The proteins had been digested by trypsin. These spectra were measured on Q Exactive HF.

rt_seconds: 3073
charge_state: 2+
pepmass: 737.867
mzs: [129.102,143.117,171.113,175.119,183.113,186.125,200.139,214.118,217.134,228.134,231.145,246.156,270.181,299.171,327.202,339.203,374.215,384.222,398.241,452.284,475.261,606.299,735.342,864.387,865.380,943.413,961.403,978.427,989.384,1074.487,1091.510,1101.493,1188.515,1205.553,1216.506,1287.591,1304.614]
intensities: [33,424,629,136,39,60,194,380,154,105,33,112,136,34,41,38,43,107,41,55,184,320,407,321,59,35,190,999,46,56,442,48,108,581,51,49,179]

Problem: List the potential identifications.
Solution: AVVNLNEEMTQAR
Confidence: 99%

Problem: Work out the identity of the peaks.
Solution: a2 (143.117), b2 (171.113), y1 (175.119), internal VN-CO (186.125), internal NL-CO (200.139), internal VN (214.118), internal NL (228.134), y2 (246.156), b3 (270.181), internal VNL (327.202), y3 (374.215), b4 (384.222), y4 (475.261), y5 (606.299), y6 (735.342), y7 (864.387), y8-NH3 (961.403), y8 (978.427), y9-NH3 (1074.487), y9 (1091.510), y10-NH3 (1188.515), y10 (1205.553), y11-NH3 (1287.591), y11 (1304.614)